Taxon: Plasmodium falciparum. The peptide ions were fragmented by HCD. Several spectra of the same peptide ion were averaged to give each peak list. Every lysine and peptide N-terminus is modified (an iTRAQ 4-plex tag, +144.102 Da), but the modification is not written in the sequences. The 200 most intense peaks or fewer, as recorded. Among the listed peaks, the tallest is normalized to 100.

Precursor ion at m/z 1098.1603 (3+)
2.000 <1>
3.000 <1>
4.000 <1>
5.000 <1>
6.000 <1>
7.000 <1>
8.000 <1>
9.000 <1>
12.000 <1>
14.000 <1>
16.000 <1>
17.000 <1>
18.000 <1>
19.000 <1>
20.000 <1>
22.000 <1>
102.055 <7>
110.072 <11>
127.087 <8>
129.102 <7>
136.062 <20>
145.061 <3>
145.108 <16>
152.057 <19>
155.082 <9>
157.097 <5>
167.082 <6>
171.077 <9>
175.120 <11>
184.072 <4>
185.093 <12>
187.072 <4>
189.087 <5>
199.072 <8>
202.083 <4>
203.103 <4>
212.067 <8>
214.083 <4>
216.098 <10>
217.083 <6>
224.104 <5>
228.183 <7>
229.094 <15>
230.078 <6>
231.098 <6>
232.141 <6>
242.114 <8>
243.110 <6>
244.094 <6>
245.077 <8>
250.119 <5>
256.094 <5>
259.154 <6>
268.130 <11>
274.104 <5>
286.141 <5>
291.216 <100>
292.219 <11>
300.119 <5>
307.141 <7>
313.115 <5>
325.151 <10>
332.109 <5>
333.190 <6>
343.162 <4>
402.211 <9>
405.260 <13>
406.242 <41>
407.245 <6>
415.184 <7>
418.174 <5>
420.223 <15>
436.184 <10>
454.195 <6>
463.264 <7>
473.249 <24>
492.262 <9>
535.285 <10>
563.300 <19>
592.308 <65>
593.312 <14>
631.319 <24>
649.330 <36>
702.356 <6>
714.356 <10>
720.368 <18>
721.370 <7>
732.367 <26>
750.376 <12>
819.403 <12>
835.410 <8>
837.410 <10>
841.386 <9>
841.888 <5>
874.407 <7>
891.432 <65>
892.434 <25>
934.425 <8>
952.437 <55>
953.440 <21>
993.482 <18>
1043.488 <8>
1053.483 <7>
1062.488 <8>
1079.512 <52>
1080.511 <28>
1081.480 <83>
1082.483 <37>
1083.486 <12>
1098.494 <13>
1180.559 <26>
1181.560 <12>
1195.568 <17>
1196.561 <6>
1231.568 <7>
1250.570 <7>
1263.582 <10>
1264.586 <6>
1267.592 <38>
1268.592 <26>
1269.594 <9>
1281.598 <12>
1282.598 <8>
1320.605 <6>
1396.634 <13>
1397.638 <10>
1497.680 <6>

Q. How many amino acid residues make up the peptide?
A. Number of residues: 31.

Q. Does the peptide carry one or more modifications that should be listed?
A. No, none to report.

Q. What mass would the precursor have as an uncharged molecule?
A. 3291.459 Da [(m/z − 1.00728) × 3].

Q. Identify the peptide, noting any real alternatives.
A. STSAASTSDEISGSEGPSTESTSTGNQGEDK
Probability: 99%

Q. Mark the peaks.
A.
ion	m/z
imm. E	102.06
int. GP-CO	127.09
int. SG	145.06
intact tag	145.11
int. GP	155.08
int. PS-CO	157.10
int. PS-H2O	167.08
int. TS-H2O	171.08
int. PS	185.09
int. EG	187.07
int. TS	189.09
int. SE-H2O	199.07
int. TE-CO	203.10
int. SE	217.08
int. GPS-H2O	224.10
int. TE	231.10
b1	232.14
int. GPS	242.11
int. NQ	243.11
int. DE	245.08
int. GSE-H2O	256.09
int. PST-H2O	268.13
int. GSE	274.10
int. PST	286.14
y1	291.22
y1 M+1	292.22
int. SDE	332.11
b2	333.19
int. GPST	343.16
b3-H2O	402.21
y2	406.24
y2 M+1	407.25
int. PSTE	415.18
b3	420.22
b4-H2O	473.25
y3	535.29
y4	592.31
y4 M+1	593.31
b6-H2O	631.32
b6	649.33
y5-H2O	702.36
y5	720.37
y5 M+1	721.37
b7-H2O	732.37
b7	750.38
b8-H2O	819.40
b8	837.41
y15 2+	841.39
y15 2+ M+1	841.89
y7-NH3	874.41
y7	891.43
y7 M+1	892.43
y17 2+	934.43
b9	952.44
b9 M+1	953.44
a10	1053.48
y9-NH3	1062.49
y9	1079.51
y9 M+1	1080.51
b10	1081.48
b10 M+1	1082.48
b10 M+2	1083.49
y10	1180.56
y10 M+1	1181.56
y11-NH3	1250.57
b12-H2O	1263.58
b12-H2O M+1	1264.59
y11	1267.59
y11 M+1	1268.59
y11 M+2	1269.59
b12	1281.60
b12 M+1	1282.60
b13-H2O	1320.61
y12	1396.63
y12 M+1	1397.64
y13	1497.68

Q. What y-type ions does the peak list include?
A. y1, y2, y3, y4, y5, y7, y9, y10, y11, y12, y13, y15 and y17.

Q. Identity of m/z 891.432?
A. m/z: 891.432 | Ion: y7 | Description: the last 7 residues (GNQGEDK), charge 1+

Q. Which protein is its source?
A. High molecular weight rhoptry protein 3 (RhopH3, Q8I395), residues 793 to 823.